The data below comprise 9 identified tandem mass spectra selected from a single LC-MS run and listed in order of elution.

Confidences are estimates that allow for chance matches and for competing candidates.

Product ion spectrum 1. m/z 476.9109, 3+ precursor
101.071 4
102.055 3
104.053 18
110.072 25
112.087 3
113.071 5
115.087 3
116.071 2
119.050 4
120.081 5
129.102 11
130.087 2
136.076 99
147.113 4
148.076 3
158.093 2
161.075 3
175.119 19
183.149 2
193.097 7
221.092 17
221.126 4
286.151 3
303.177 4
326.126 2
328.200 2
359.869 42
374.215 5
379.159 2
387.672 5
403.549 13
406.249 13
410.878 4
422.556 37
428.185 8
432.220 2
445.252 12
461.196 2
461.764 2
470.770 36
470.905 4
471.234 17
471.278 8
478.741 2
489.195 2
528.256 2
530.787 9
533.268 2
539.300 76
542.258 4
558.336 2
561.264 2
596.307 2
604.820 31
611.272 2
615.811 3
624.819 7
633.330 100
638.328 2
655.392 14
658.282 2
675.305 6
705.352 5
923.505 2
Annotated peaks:
* 175.119 = y1 +R
* 303.177 = y2 +Q
* 374.215 = y3 +A
* 445.252 = y4 +A
* 558.336 = y5 +L
* 655.392 = y6 +P
* 328.200 = y6^2
* 406.249 = y7^2 +R
* 470.770 = y8^2 +E
* 539.300 = y9^2 +H
* 359.869 = y9^3
* 604.820 = y10^2 +M
* 403.549 = y10^3
* 633.330 = y11^2 +G
* 422.556 = y11^3
* 221.092 = b2 +YG
* 489.195 = b4 +MH
* 387.672 = b6^2 +ER
* 528.256 = b9^2 +PLA
* 158.093 = y1-NH3
* 286.151 = y2-NH3
* 923.505 = y8-NH3
* 461.764 = y8-H2O^2
* 530.787 = y9-NH3^2
* 596.307 = y10-NH3^2
* 624.819 = y11-NH3^2
* 379.159 = b6-NH3^2
* 193.097 = a2
* 461.196 = a4
* 470.905 = p-H2O^3
* 471.234 = p-NH3^3
* 326.126 = int. GMH
* 101.071 = imm. Q
* 102.055 = imm. E
* 104.053 = imm. M
* 110.072 = imm. H
* 112.087 = imm. R-NH3
* 136.076 = imm. Y
* 471.278 = y8^2 iso1
Peptide: YGMHERPLAAQR
Assignment confidence: confident
Share of listed intensity explained: 88% | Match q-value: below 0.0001 | Protein's organism: Photorhabdus laumondii | Observed mass: 1427.711 Da

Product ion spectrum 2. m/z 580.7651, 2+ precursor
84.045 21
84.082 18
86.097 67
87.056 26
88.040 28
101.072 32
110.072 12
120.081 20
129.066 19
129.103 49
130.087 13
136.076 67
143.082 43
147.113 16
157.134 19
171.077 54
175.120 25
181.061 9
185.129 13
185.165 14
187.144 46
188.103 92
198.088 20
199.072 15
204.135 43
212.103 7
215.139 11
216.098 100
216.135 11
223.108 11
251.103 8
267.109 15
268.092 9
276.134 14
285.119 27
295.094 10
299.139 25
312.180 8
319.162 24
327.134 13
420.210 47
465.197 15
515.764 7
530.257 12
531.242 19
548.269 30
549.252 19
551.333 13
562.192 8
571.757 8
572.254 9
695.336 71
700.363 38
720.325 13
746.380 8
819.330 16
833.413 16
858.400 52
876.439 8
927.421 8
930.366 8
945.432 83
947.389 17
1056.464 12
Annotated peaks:
* 147.113 = y1 +K
* 204.135 = y2 +G
* 319.162 = y3 +D
* 420.210 = y4 +T
* 548.269 = y5 +Q
* 695.336 = y6 +F
* 858.400 = y7 +Y
* 945.432 = y8 +S
* 216.098 = b2 +NT
* 129.103 = y1-H2O
* 130.087 = y1-NH3
* 530.257 = y5-H2O
* 531.242 = y5-NH3
* 927.421 = y8-H2O
* 198.088 = b2-H2O
* 199.072 = b2-NH3
* 285.119 = b3-H2O
* 87.056 = a1
* 188.103 = a2
* 571.757 = p-H2O^2
* 572.254 = p-NH3^2
* 223.108 = int. SY-CO
* 251.103 = int. SY
* 276.134 = int. FQ
* 84.045 = imm. Q-NH3
* 84.082 = imm. K-NH3
* 88.040 = imm. D
* 101.072 = imm. Q
* 120.081 = imm. F
* 136.076 = imm. Y
Peptide: NTSYFQTDGK
Assignment confidence: confident
Share of listed intensity explained: 61% | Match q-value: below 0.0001 | Protein's organism: Photorhabdus laumondii | Observed mass: 1159.516 Da

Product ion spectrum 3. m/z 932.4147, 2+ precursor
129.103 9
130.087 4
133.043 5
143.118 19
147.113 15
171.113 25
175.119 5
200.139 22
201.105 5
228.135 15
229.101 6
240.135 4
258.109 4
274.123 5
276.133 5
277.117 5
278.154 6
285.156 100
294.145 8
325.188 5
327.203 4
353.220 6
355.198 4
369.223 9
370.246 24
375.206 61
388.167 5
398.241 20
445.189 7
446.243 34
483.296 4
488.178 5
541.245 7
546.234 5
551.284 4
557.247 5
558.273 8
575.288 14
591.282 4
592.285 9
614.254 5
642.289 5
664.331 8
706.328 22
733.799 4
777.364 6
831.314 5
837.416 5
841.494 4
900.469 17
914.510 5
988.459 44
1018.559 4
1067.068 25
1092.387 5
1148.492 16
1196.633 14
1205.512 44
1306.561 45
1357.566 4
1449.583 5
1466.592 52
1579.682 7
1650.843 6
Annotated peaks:
* 147.113 = y1 +K
* 278.154 = y2 +M
* 375.206 = y3 +P
* 446.243 = y4 +A
* 575.288 = y5 +E
* 706.328 = y6 +M
* 777.364 = y7 +A
* 988.459 = y10 +GPG
* 1148.492 = y11 +C(cam)
* 1205.512 = y12 +G
* 1306.561 = y13 +T
* 1466.592 = y14 +C(cam)
* 733.799 = y14^2
* 1579.682 = y15 +I
* 171.113 = b2 +GL
* 285.156 = b3 +N
* 398.241 = b4 +I
* 558.273 = b5 +C(cam)
* 129.103 = y1-H2O
* 130.087 = y1-NH3
* 541.245 = b5-NH3
* 642.289 = b6-NH3
* 143.118 = a2
* 370.246 = a4
* 200.139 = int. LN-CO
* 201.105 = int. PM-CO
* 228.135 = int. LN
* 229.101 = int. PM
* 274.123 = int. IC(cam)
* 388.167 = int. NIC(cam)
* 557.247 = int. PGAMEA
* 133.043 = imm. C(cam)
Peptide: GLNIC(cam)TGC(cam)GPGAMEAPMK
Assignment confidence: confident
Share of listed intensity explained: 76% | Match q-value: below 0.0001 | Protein's organism: Photorhabdus laumondii | Observed mass: 1862.815 Da

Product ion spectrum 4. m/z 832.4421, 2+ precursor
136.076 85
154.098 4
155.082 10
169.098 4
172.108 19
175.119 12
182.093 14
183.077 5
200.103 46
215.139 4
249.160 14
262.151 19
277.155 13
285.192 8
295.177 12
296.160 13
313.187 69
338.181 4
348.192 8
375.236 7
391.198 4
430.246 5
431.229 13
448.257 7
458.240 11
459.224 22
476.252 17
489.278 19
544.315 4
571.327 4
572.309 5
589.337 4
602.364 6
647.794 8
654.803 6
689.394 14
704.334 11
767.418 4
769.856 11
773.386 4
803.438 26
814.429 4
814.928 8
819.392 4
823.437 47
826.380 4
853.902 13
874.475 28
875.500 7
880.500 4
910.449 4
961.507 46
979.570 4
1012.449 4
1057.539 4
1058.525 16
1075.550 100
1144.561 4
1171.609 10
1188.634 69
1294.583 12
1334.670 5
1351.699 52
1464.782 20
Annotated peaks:
* 175.119 = y1 +R
* 262.151 = y2 +S
* 375.236 = y3 +I
* 489.278 = y4 +N
* 602.364 = y5 +I
* 689.394 = y6 +S
* 803.438 = y7 +N
* 874.475 = y8 +A
* 961.507 = y9 +S
* 1075.550 = y10 +N
* 1188.634 = y11 +L
* 1351.699 = y12 +Y
* 1464.782 = y13 +L
* 200.103 = b2 +QA
* 313.187 = b3 +L
* 476.252 = b4 +Y
* 589.337 = b5 +L
* 1057.539 = y10-H2O
* 1058.525 = y10-NH3
* 1171.609 = y11-NH3
* 1334.670 = y12-NH3
* 182.093 = b2-H2O
* 183.077 = b2-NH3
* 295.177 = b3-H2O
* 296.160 = b3-NH3
* 458.240 = b4-H2O
* 459.224 = b4-NH3
* 571.327 = b5-H2O
* 572.309 = b5-NH3
* 773.386 = b7-NH3
* 172.108 = a2
* 285.192 = a3
* 448.257 = a4
* 823.437 = p-H2O^2
* 249.160 = int. LY-CO
* 277.155 = int. LY
* 348.192 = int. ALY
* 391.198 = int. YLN
* 136.076 = imm. Y
Peptide: QALYLNSANSINISR
Assignment confidence: confident
Share of listed intensity explained: 85% | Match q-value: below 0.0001 | Protein's organism: Photorhabdus laumondii | Observed mass: 1662.870 Da

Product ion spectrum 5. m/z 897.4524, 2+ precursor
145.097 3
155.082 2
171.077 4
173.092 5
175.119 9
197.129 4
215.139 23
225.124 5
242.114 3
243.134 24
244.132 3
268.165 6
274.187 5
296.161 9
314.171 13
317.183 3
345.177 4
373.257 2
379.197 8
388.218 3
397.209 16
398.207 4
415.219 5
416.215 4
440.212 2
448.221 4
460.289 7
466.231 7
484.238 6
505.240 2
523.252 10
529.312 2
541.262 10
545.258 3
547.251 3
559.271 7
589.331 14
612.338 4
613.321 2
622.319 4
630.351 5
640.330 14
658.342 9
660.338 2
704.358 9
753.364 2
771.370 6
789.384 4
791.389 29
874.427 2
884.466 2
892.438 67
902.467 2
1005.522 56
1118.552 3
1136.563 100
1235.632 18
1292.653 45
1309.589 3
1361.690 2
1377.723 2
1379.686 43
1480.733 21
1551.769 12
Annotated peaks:
* 175.119 = y1 +R
* 274.187 = y2 +V
* 373.257 = y3 +V
* 460.289 = y4 +S
* 589.331 = y5 +E
* 704.358 = y6 +D
* 791.389 = y7 +S
* 892.438 = y8 +T
* 1005.522 = y9 +L
* 1136.563 = y10 +M
* 1235.632 = y11 +V
* 1292.653 = y12 +G
* 1379.686 = y13 +S
* 1480.733 = y14 +T
* 1551.769 = y15 +A
* 243.134 = b2 +EL
* 314.171 = b3 +A
* 415.219 = b4 +T
* 559.271 = b6 +SG
* 658.342 = b7 +V
* 789.384 = b8 +M
* 902.467 = b9 +L
* 874.427 = y8-H2O
* 1118.552 = y10-H2O
* 225.124 = b2-H2O
* 296.161 = b3-H2O
* 397.209 = b4-H2O
* 484.238 = b5-H2O
* 541.262 = b6-H2O
* 640.330 = b7-H2O
* 771.370 = b8-H2O
* 215.139 = a2
* 630.351 = a7
* 145.097 = int. AT-CO
* 155.082 = int. AT-H2O
* 173.092 = int. AT
* 244.132 = int. SGV
* 345.177 = int. TSGV
* 398.207 = b4-H2O iso1
Peptide: ELATSGVMLTSDESVVR
Assignment confidence: confident
Share of listed intensity explained: 87% | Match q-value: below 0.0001 | Protein's organism: Photorhabdus laumondii | Observed mass: 1792.890 Da

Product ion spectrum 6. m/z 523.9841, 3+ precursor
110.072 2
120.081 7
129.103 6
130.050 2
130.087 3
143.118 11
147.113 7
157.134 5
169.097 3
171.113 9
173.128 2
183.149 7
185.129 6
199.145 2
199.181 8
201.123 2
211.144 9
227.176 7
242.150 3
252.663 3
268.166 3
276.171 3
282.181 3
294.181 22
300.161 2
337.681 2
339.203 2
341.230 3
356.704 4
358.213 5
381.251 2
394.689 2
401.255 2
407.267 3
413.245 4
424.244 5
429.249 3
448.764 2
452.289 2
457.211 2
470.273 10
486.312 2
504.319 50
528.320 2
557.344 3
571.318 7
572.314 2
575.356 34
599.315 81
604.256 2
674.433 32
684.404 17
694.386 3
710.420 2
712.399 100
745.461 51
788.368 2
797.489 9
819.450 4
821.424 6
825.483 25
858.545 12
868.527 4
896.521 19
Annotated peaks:
* 147.113 = y1 +K
* 294.181 = y2 +F
* 407.267 = y3 +I
* 504.319 = y4 +P
* 252.663 = y4^2
* 575.356 = y5 +A
* 745.461 = y7 +AV
* 858.545 = y8 +L
* 341.230 = b3 +RLA
* 470.273 = b4 +E
* 599.315 = b5 +E
* 300.161 = b5^2
* 712.399 = b6 +L
* 356.704 = b6^2
* 825.483 = b7 +L
* 413.245 = b7^2
* 896.521 = b8 +A
* 448.764 = b8^2
* 129.103 = y1-H2O
* 130.087 = y1-NH3
* 276.171 = y2-H2O
* 486.312 = y4-H2O
* 694.386 = b6-H2O
* 571.318 = a5
* 684.404 = a6
* 797.489 = a7
* 868.527 = a8
* 143.118 = int. AV-CO
* 157.134 = int. LA-CO
* 169.097 = int. AP
* 171.113 = int. AV
* 183.149 = int. PI-CO
* 185.129 = int. LA
* 199.181 = int. LL-CO
* 211.144 = int. PI
* 227.176 = int. LL
* 242.150 = int. AVA
* 268.166 = int. VAP
* 282.181 = int. API
* 339.203 = int. AVAP
* 358.213 = int. PIF
* 381.251 = int. VAPI
* 429.249 = int. APIF
* 120.081 = imm. F
* 572.314 = a5 iso1
Peptide: RLAEELLAVAPIFK
Assignment confidence: confident
Share of listed intensity explained: 88% | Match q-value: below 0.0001 | Protein's organism: Photorhabdus laumondii | Observed mass: 1568.930 Da

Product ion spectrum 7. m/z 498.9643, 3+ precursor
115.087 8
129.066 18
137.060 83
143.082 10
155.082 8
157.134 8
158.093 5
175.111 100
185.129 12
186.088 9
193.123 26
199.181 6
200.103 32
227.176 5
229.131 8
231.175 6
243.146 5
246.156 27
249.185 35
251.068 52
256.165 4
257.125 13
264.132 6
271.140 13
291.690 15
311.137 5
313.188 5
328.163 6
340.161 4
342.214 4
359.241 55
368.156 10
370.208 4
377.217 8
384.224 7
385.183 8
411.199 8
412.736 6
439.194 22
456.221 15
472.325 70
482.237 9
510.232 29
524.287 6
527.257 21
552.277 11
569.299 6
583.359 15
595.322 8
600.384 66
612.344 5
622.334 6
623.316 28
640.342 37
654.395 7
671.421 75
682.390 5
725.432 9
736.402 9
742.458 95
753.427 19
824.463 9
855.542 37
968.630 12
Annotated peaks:
* 246.156 = y2 +AR
* 359.241 = y3 +L
* 472.325 = y4 +I
* 600.384 = y5 +Q
* 671.421 = y6 +A
* 742.458 = y7 +A
* 855.542 = y8 +L
* 968.630 = y9 +L
* 129.066 = b2 +AG
* 200.103 = b3 +A
* 271.140 = b4 +A
* 385.183 = b5 +N
* 456.221 = b6 +A
* 527.257 = b7 +A
* 640.342 = b8 +L
* 753.427 = b9 +L
* 824.463 = b10 +A
* 158.093 = y1-NH3
* 229.131 = y2-NH3
* 342.214 = y3-NH3
* 583.359 = y5-NH3
* 654.395 = y6-NH3
* 725.432 = y7-NH3
* 368.156 = b5-NH3
* 439.194 = b6-NH3
* 510.232 = b7-NH3
* 622.334 = b8-H2O
* 623.316 = b8-NH3
* 736.402 = b9-NH3
* 243.146 = a4
* 612.344 = a8
* 115.087 = int. AA-CO
* 143.082 = int. AA
* 157.134 = int. AL-CO
* 185.129 = int. AL
* 186.088 = int. AN
* 199.181 = int. LL-CO
* 227.176 = int. LL
* 256.165 = int. AAL
* 257.125 = int. AAN
* 313.188 = int. AQI
* 328.163 = int. AANA
* 370.208 = int. NAAL
* 384.224 = int. LAAQ
Peptide: AGAANAALLAAQILAR
Assignment confidence: confident
Share of listed intensity explained: 68% | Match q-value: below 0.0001 | Protein's organism: Photorhabdus laumondii | Observed mass: 1493.871 Da

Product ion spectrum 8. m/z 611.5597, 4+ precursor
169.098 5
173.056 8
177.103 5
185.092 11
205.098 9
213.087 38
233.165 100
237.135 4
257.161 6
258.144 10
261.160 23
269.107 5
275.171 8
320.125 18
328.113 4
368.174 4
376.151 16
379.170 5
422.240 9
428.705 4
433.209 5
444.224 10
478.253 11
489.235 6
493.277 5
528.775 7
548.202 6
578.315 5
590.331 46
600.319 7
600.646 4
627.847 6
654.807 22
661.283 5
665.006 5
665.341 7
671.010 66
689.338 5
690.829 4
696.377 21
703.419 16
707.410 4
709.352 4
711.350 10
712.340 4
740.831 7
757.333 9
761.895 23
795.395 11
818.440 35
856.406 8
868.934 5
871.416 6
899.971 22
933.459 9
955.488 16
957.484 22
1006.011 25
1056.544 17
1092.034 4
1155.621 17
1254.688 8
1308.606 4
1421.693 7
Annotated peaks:
* 275.171 = y2 +QK
* 422.240 = y3 +F
* 493.277 = y4 +A
* 590.331 = y5 +P
* 703.419 = y6 +L
* 818.440 = y7 +D
* 478.253 = y8^2 +H
* 1056.544 = y9 +T
* 528.775 = y9^2
* 1155.621 = y10 +V
* 578.315 = y10^2
* 1254.688 = y11 +V
* 627.847 = y11^2
* 696.377 = y12^2 +H
* 761.895 = y13^2 +M
* 899.971 = y15^2 +YL
* 600.319 = y15^3
* 957.484 = y16^2 +D
* 1006.011 = y17^2 +P
* 671.010 = y17^3
* 709.352 = y18^3 +D
* 1092.034 = y19^2 +G
* 261.160 = b2 +LF
* 433.209 = b4 +GD
* 257.161 = y2-H2O
* 258.144 = y2-NH3
* 233.165 = a2
* 169.098 = int. PA
* 173.056 = int. GD
* 177.103 = int. FG-CO
* 185.092 = int. DP-CO
* 205.098 = int. FG
* 213.087 = int. DP
* 237.135 = int. HV
* 269.107 = int. MH
* 320.125 = int. FGD
* 328.113 = int. DPD
* 368.174 = int. MHV
* 376.151 = int. PDY
* 444.224 = int. PAFQ
* 489.235 = int. PDYL
* 757.333 = int. PDYLMH
* 600.646 = y15^3 iso1
Peptide: LFGDPDYLMHVVTHDLPAFQK
Assignment confidence: confident
Share of listed intensity explained: 82% | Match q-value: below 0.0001 | Protein's organism: Photorhabdus laumondii | Observed mass: 2442.210 Da

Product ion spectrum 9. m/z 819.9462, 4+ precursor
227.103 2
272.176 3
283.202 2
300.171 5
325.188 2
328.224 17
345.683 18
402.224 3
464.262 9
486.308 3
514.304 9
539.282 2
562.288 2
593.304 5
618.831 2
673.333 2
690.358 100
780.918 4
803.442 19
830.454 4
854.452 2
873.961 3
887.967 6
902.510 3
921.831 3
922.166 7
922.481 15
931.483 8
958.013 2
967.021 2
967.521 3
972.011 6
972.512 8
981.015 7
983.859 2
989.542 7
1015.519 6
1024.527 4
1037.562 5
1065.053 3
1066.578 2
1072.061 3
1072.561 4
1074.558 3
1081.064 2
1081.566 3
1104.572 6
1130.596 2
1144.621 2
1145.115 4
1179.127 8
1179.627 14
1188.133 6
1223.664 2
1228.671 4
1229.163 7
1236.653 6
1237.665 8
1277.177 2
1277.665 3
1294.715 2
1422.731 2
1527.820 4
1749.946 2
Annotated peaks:
* 464.262 = y4
* 593.304 = y5 +E
* 690.358 = y6 +P
* 345.683 = y6^2
* 803.442 = y7 +I
* 402.224 = y7^2
* 902.510 = y8 +V
* 989.542 = y9 +S
* 1104.572 = y10 +D
* 1527.820 = y14
* 1277.177 = y24^2
* 921.831 = y26^3 +PI
* 983.859 = y27^3 +W
* 328.224 = b3 +TLI
* 514.304 = b4 +W
* 1749.946 = b16
* 1037.562 = b19^2 +PLN
* 1144.621 = b21^2 +VD
* 1188.133 = b22^2 +S
* 1237.665 = b23^2 +V
* 673.333 = y6-NH3
* 972.512 = y9-NH3
* 958.013 = y18-NH3^2
* 1179.127 = b22-H2O^2
* 1179.627 = b22-NH3^2
* 1228.671 = b23-H2O^2
* 1229.163 = b23-NH3^2
* 486.308 = a4
* 227.103 = int. PE
* 272.176 = int. IW-CO
* 300.171 = int. IW
* 325.188 = int. PLN
* 539.282 = int. PLNVD
* 922.166 = y26^3 iso1
* 1145.115 = b21^2 iso1
* 1277.665 = y24^2 iso1
Peptide: TLIWPIGGIEQHGPHLPLNVDSVIPEAFAR
Assignment confidence: fairly confident
Share of listed intensity explained: 74% | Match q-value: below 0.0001 | Protein's organism: Photorhabdus laumondii | Observed mass: 3275.756 Da

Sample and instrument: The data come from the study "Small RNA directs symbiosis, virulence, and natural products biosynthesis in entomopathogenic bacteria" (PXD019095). The sample under study is from Photorhabdus laumondii. Protease: trypsin. Mass spectrometer: Q Exactive.